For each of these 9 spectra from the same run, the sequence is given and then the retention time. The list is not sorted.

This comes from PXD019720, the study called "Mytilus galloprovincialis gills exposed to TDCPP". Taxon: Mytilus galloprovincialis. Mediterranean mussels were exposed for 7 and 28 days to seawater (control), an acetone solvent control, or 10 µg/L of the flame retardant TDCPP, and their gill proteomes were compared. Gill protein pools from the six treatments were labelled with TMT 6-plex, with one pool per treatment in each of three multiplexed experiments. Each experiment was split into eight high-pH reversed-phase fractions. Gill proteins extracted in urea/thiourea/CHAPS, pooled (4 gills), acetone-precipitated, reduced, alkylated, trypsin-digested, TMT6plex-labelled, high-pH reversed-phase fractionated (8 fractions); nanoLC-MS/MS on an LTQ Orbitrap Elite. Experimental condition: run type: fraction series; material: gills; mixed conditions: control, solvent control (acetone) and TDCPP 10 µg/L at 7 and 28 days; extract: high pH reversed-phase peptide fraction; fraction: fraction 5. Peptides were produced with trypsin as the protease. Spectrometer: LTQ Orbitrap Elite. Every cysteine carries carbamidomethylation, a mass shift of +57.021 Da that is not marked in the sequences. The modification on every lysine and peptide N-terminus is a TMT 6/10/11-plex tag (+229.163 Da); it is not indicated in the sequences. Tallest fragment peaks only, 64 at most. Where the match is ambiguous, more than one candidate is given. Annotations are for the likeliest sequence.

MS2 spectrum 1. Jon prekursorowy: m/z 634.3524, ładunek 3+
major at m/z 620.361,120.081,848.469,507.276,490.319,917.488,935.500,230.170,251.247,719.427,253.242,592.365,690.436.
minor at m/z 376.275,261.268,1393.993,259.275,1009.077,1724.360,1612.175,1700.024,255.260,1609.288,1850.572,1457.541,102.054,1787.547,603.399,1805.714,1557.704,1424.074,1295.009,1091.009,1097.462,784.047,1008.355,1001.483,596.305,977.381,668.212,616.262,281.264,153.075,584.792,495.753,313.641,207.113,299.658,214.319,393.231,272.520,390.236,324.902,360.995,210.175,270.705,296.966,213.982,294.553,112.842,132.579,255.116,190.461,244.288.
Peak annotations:
y(1) 376.28
y(2) 490.32
y(3) 603.40
y(4) 690.44
b(1) 393.23
b(2) 507.28
b(3) 620.36
b(4) 719.43
b(5) 848.47
b(6) 935.50
b(6)-H2O 917.49
a(3) 592.37
imm. E 102.05
imm. F 120.08
intact tag 230.17
ID: YNIVESFESLNK [near certain]
RT (min): 177.2

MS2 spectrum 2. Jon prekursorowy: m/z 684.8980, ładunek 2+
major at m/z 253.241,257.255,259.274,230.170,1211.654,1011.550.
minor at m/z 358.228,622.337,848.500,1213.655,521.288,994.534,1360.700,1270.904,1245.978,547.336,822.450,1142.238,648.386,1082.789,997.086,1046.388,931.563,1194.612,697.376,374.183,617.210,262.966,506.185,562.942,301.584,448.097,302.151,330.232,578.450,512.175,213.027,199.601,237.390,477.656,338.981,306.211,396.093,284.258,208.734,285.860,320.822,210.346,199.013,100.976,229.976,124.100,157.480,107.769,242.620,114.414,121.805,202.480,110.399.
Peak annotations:
y(3) 547.34
y(4) 648.39
y(6) 848.50
y(7) 1011.55
b(1) 358.23
b(2) 521.29
b(3) 622.34
b(5) 822.45
y(7)-NH3 994.53
a(1) 330.23
intact tag 230.17
ID: QYTVTNGK [near certain]
RT (min): 66.6

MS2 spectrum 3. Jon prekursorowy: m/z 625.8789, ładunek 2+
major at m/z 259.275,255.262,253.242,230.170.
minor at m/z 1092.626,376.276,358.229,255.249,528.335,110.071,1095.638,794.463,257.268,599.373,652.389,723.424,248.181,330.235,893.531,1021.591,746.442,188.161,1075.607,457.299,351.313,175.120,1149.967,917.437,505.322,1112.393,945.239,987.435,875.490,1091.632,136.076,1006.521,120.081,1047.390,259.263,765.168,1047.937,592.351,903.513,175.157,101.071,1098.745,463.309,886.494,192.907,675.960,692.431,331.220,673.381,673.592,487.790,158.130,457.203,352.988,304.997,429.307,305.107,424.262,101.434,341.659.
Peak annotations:
y(1) 376.28
y(2) 505.32
y(3) 652.39
y(4) 723.42
y(5) 794.46
y(6) 893.53
b(1) 358.23
b(2) 457.30
b(3) 528.34
b(4) 599.37
b(5) 746.44
b(6) 875.49
a(1) 330.24
a(2) 429.31
imm. Q 101.07
imm. F 120.08
intact tag 230.17
ID: QVAAFEK [near certain]
RT (min): 92.1

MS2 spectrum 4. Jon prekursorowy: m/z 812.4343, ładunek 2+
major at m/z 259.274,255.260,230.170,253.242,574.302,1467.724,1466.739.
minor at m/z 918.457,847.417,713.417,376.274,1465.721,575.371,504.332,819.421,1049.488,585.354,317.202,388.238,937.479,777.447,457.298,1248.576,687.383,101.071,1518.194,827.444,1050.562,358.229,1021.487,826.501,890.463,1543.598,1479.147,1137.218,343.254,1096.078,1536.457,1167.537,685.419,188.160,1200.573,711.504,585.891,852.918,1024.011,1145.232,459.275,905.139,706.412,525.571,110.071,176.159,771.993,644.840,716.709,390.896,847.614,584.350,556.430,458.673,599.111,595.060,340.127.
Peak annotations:
y(1) 376.27
y(2) 504.33
y(3) 575.37
y(4) 706.41
y(5) 777.45
y(6) 937.48
y(7) 1050.56
b(1) 317.20
b(2) 388.24
b(3) 459.28
b(4) 574.30
b(5) 687.38
b(6) 847.42
b(7) 918.46
b(8) 1049.49
b(10) 1248.58
a(6) 819.42
a(7) 890.46
imm. Q 101.07
intact tag 230.17
ID: SAADLCAMAQK [near certain]
RT (min): 112.7

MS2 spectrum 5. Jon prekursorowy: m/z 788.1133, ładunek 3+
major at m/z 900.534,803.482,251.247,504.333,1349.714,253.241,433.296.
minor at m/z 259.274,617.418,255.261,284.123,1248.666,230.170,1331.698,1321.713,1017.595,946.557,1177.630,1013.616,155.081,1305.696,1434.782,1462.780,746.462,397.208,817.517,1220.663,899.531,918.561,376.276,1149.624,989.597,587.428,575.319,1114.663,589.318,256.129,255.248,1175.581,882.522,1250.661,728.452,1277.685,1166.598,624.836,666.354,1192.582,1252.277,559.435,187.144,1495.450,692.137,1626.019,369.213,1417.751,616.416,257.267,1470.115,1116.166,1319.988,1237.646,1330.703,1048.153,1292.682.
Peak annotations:
y(1) 376.28
y(2) 433.30
y(3) 504.33
y(4) 617.42
y(5) 746.46
y(6) 803.48
y(7) 900.53
y(8) 1013.62
y(9) 1114.66
b(1) 587.43
b(3) 817.52
b(4) 946.56
b(5) 1017.60
b(6) 1177.63
b(6)++ 589.32
b(7) 1248.67
b(7)++ 624.84
b(8) 1349.71
y(5)-H2O 728.45
y(7)-H2O 882.52
b(8)-H2O 1331.70
b(8)-H2O++ 666.35
a(1) 559.44
a(4) 918.56
a(5) 989.60
a(7) 1220.66
a(8) 1321.71
int(PG) 155.08
int(PGE) 284.12
int(TLPG) 369.21
int(LPGE) 397.21
intact tag 230.17
ID: KTEEACATLPGELAGK [near certain]
RT (min): 108.5

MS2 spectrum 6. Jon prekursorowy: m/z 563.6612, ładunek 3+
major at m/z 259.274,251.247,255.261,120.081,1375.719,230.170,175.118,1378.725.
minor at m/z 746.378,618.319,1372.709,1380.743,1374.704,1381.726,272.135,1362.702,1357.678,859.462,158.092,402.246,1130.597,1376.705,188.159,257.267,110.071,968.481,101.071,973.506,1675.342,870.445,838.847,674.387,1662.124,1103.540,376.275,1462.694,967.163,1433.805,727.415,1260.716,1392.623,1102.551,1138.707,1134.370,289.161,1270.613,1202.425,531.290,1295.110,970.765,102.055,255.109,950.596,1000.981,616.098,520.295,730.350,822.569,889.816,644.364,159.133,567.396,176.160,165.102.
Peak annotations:
y(1) 175.12
y(2) 289.16
y(3) 402.25
y(4) 531.29
y(5) 618.32
y(6) 746.38
y(7) 859.46
y(8) 973.51
y(9) 1102.55
b(7)++ 644.36
y(1)-NH3 158.09
y(2)-NH3 272.14
imm. Q 101.07
imm. E 102.06
intact tag 230.17
ID: KENLQSEINR [near certain]
RT (min): 67.8

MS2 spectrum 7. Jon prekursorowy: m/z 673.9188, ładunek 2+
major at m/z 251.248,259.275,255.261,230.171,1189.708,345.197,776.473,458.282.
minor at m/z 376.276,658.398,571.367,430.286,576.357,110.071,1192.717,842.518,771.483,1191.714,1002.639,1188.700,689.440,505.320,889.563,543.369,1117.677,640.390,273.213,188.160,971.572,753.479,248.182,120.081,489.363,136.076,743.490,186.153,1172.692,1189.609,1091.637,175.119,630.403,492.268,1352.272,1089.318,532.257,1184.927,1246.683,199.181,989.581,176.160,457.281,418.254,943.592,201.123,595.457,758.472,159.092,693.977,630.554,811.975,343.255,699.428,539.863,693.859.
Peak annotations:
y(1) 376.28
y(2) 505.32
y(3) 576.36
y(4) 689.44
y(5) 776.47
y(6) 889.56
y(7) 1002.64
b(1) 345.20
b(2) 458.28
b(3) 571.37
b(4) 658.40
b(5) 771.48
b(6) 842.52
b(7) 971.57
b(4)-H2O 640.39
b(5)-H2O 753.48
a(2) 430.29
a(3) 543.37
a(4) 630.40
a(5) 743.49
intact tag 230.17
ID: DLISLAEK [near certain]
RT (min): 140.6

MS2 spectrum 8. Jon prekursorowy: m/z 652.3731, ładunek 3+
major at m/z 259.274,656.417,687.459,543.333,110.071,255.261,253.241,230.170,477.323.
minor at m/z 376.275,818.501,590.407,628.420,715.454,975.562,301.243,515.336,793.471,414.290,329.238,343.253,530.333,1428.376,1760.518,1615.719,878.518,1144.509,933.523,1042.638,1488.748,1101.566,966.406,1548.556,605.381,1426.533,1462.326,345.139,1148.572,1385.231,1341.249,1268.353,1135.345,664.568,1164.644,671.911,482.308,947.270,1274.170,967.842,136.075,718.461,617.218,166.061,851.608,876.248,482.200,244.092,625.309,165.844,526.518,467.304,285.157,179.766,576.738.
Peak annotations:
y(1) 376.28
y(2) 477.32
y(3) 590.41
y(4) 687.46
y(5) 818.50
y(6) 933.52
b(1) 343.25
b(2) 414.29
b(3) 543.33
b(4) 656.42
b(5) 793.47
a(3) 515.34
a(4) 628.42
int(QD) 244.09
int(TQD) 345.14
int(HTQD) 482.20
imm. H 110.07
intact tag 230.17
ID: IAEIHTQDMPLTK [near certain]
RT (min): 117.6

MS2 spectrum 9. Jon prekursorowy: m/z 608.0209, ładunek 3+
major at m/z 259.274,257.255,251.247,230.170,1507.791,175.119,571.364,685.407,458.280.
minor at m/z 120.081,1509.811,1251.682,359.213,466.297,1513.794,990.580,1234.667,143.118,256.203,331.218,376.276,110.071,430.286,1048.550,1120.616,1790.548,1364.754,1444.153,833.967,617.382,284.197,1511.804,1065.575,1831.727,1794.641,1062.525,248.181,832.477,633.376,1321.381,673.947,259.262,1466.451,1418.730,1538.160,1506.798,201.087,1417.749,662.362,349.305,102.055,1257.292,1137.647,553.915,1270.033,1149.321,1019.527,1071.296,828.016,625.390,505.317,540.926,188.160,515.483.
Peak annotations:
y(1) 175.12
y(6) 990.58
y(7) 1137.65
y(8) 1251.68
b(1) 359.21
b(2) 458.28
b(3) 571.36
b(4) 685.41
b(5) 832.48
b(7) 1048.55
y(7)-NH3 1120.62
y(8)-NH3 1234.67
a(1) 331.22
a(2) 430.29
imm. E 102.06
imm. F 120.08
intact tag 230.17
ID: EVINFTDKLER [near certain]
RT (min): 127.8